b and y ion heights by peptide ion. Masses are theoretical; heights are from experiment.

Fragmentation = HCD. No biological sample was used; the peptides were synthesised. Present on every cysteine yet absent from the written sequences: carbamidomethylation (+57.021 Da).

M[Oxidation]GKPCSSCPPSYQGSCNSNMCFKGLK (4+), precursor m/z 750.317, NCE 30
(147.113, 0.15) (y1)
(167.083, 0.03) (b3^2+)
(205.064, 0.04) (b2)
(317.218, 0.26) (y3)
(333.159, 0.14) (b3)
(339.141, 0.04) (b6^2+)
(382.657, 0.04) (b7^2+)
(445.313, 0.05) (y4)
(462.672, 0.18) (b8^2+)
(544.243, 0.03) (y14^3+)
(590.242, 0.05) (b5)
(592.382, 0.11) (y5)
(659.959, 0.15) (y17^3+)
(677.275, 0.16) (b6)
(692.310, 0.94) (y18^3+)
(723.320, 0.14) (y12^2+)
(751.831, 0.30) (y13^2+)
(752.412, 0.17) (y6)
(764.307, 0.27) (b7)
(815.860, 0.16) (y14^2+)
(883.453, 0.13) (y7)
(897.392, 0.21) (y15^2+)
(924.337, 0.73) (b8)
(940.908, 0.23) (y16^2+)
(989.434, 0.68) (y17^2+)
(997.496, 0.13) (y8)
(1037.961, 1.00) (y18^2+)
(1198.571, 0.05) (y10)
(1502.655, 0.04) (y13)

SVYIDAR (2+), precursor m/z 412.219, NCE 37
(175.119, 0.37) (y1)
(187.108, 0.15) (b2)
(246.156, 1.00) (y2)
(319.169, 0.02) (y5^2+)
(361.183, 0.34) (y3)
(474.267, 0.33) (y4)
(637.330, 0.68) (y5)
(736.399, 0.01) (y6)

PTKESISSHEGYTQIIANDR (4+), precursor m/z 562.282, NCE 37
(175.119, 0.33) (y1)
(199.108, 0.09) (b2)
(290.146, 0.05) (y2)
(327.203, 0.06) (b3)
(404.189, 0.18) (y3)
(456.245, 0.08) (b4)
(472.900, 0.03) (y12^3+)
(475.226, 1.00) (y4)
(484.246, 0.04) (b9^2+)
(543.277, 0.06) (b5)
(548.767, 0.06) (b10^2+)
(577.278, 0.15) (b11^2+)
(588.310, 0.88) (y5)
(656.361, 0.05) (b6)
(658.810, 0.18) (b12^2+)
(701.394, 0.28) (y6)
(708.847, 0.06) (y12^2+)
(709.333, 0.11) (b13^2+)
(743.393, 0.03) (b7)
(773.363, 0.12) (b14^2+)
(967.484, 0.04) (b9)
(1096.527, 0.02) (b10)
(1153.548, 0.03) (b11)
(1316.612, 0.02) (b12)

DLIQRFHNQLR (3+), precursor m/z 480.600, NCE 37
(175.119, 0.27) (y1)
(229.118, 0.15) (b2)
(288.203, 0.05) (y2)
(313.685, 0.01) (b5^2+)
(334.185, 0.04) (y5^2+)
(387.219, 0.01) (b6^2+)
(407.720, 0.03) (y6^2+)
(416.262, 0.08) (y3)
(455.748, 0.01) (b7^2+)
(485.770, 0.12) (y7^2+)
(512.770, 0.01) (b8^2+)
(530.305, 0.25) (y4)
(549.799, 0.66) (y8^2+)
(606.341, 1.00) (y9^2+)
(626.362, 0.04) (b5)
(662.883, 0.04) (y10^2+)
(667.363, 0.09) (y5)
(773.430, 0.02) (b6)
(814.432, 0.10) (y6)
(910.489, 0.01) (b7)

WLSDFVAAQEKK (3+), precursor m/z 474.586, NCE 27
(138.108, 0.01) (y2^2+)
(147.113, 0.09) (y1)
(266.658, 0.01) (y4^2+)
(275.208, 0.21) (y2)
(300.171, 0.14) (b2)
(302.177, 0.10) (y5^2+)
(337.695, 0.23) (y6^2+)
(387.229, 0.08) (y7^2+)
(404.250, 0.08) (y3)
(460.764, 0.25) (y8^2+)
(502.230, 0.06) (b4)
(518.277, 0.14) (y9^2+)
(532.309, 0.14) (y4)
(561.793, 0.94) (y10^2+)
(603.346, 0.44) (y5)
(618.335, 0.57) (y11^2+)
(638.322, 0.01) (b11^2+)
(649.298, 0.10) (b5)
(674.383, 1.00) (y6)
(748.366, 0.03) (b6)
(773.452, 0.18) (y7)
(819.404, 0.01) (b7)
(890.441, 0.01) (b8)
(920.520, 0.06) (y8)
(1035.547, 0.04) (y9)
(1122.579, 0.02) (y10)

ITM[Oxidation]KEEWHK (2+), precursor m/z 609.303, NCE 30
(147.113, 0.25) (y1)
(215.139, 0.26) (b2)
(284.172, 0.23) (y2)
(470.251, 0.35) (y3)
(502.237, 0.50) (y7^2+)
(536.250, 0.22) (b8^2+)
(552.761, 1.00) (y8^2+)
(599.294, 0.21) (y4)
(728.336, 0.31) (y5)
(856.431, 0.35) (y6)
(934.434, 0.07) (b7)
(1003.467, 0.20) (y7)
(1071.493, 0.10) (b8)

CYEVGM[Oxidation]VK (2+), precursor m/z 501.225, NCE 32
(147.113, 0.15) (y1)
(246.181, 0.18) (y2)
(324.101, 0.35) (b2)
(393.217, 0.04) (y3)
(421.210, 0.01) (y7^2+)
(450.238, 0.67) (y4)
(453.144, 0.38) (b3)
(549.307, 0.58) (y5)
(552.212, 0.01) (b4)
(609.234, 0.02) (b5)
(678.349, 1.00) (y6)
(841.412, 0.25) (y7)

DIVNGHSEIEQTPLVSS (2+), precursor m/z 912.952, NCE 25
(106.050, 0.01) (y1)
(193.082, 0.10) (y2)
(229.118, 0.10) (b2)
(292.150, 0.13) (y3)
(328.187, 0.03) (b3)
(405.234, 0.01) (y4)
(442.230, 0.02) (b4)
(502.287, 1.00) (y5)
(547.759, 0.04) (b10^2+)
(603.335, 0.17) (y6)
(611.789, 0.16) (b11^2+)
(636.310, 0.08) (b6)
(662.312, 0.72) (b12^2+)
(710.839, 0.32) (b13^2+)
(723.342, 0.04) (b7)
(731.393, 0.04) (y7)
(767.381, 0.43) (b14^2+)
(798.897, 0.03) (y15^2+)
(816.915, 0.22) (b15^2+)
(852.385, 0.14) (b8)
(855.439, 0.06) (y16^2+)
(860.431, 0.16) (b16^2+)
(860.436, 0.16) (y8)
(965.469, 0.35) (b9)
(1094.511, 0.24) (b10)
(1222.570, 0.33) (b11)
(1323.618, 0.62) (b12)
(1533.754, 0.03) (b14)